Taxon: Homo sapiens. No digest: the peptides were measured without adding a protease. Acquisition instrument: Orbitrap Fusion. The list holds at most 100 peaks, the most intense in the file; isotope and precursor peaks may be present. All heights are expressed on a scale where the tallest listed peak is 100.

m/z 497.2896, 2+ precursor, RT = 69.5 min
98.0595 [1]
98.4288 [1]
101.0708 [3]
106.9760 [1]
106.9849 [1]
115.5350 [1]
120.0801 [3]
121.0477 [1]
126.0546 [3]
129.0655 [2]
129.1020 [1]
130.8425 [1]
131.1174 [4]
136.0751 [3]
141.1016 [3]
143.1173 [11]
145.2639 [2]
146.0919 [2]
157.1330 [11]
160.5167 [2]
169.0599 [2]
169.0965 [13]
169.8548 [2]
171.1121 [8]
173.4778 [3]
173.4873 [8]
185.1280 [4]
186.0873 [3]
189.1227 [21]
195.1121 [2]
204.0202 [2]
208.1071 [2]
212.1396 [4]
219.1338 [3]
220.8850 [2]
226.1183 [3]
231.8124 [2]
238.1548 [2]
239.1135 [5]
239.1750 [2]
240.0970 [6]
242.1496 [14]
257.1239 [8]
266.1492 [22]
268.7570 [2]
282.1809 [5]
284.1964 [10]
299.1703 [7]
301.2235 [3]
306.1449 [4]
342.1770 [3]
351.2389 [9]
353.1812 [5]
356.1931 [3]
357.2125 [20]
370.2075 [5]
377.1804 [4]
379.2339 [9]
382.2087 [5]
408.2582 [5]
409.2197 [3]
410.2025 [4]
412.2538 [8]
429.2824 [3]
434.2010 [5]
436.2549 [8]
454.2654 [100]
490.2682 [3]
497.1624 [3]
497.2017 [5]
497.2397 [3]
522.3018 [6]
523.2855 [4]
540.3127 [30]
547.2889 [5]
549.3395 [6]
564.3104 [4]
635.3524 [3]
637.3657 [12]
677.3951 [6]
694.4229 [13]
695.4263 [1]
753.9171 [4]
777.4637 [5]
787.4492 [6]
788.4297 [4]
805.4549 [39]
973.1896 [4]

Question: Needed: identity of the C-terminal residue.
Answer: Glycine, written G.

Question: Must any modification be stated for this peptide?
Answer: None.

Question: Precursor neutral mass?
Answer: Result 992.565 Da; calc: (m/z − 1.00728) × 2.

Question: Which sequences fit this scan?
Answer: GLLQQPPALG
Confidence in the match: 0.99
Competing matches: none

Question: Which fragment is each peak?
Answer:
y5: 454.2654
b8: 805.4549
b5: 540.3127
internal-PPA: 266.1492
y2: 189.1227
y4: 357.2125
y3-H2O: 242.1496
internal-PA: 169.0965
b6: 637.3657
a2: 143.1173
internal-AL-CO: 157.1330
b3: 284.1964
internal-PPAL: 379.2339
internal-QQ: 257.1239
b4: 412.2538
b2: 171.1121
b5-H2O: 522.3018
b8-H2O: 787.4492
internal-PAL: 282.1809
internal-LQQ: 370.2075
a8: 777.4637
internal-AL: 185.1280
b8-NH3: 788.4297
b5-NH3: 523.2855
internal-QP: 226.1183
internal-PA-CO: 141.1016
imm(Q): 101.0708
internal-PP: 195.1121

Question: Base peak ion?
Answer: m/z 454.2654 is y5: the last 5 residues (PPALG), charge 1+.

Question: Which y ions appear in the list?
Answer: y2, y4 and y5.

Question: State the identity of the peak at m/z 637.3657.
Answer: That peak, m/z 637.3657, is b6: the first 6 residues (GLLQQP), charge 1+.